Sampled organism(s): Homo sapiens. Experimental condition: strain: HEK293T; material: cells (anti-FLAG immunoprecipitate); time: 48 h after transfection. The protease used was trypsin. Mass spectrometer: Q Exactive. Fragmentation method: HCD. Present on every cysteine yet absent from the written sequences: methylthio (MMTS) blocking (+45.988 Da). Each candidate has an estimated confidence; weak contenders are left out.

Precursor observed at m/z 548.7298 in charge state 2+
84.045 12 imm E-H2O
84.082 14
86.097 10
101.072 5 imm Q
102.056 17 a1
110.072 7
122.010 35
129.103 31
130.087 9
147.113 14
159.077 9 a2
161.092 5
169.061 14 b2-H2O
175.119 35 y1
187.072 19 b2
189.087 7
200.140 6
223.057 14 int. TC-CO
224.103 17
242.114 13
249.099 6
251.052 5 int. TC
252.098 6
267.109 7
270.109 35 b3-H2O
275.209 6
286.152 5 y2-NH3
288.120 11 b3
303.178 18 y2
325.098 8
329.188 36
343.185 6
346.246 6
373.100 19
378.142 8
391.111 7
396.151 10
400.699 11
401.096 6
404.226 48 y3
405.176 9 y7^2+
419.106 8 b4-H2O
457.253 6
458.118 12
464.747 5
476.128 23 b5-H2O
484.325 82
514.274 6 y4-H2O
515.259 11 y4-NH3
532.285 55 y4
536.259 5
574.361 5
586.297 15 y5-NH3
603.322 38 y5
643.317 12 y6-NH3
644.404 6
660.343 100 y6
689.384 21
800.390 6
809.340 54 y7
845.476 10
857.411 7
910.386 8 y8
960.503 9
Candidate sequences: {"EGTCGAQTQR": 0.99}
Mods: only the fixed ones
Chemical formula: C40H69N15O17S2
Calculated mass: 1095.4437 Da
Protein match: Midkine (MDK, P21741)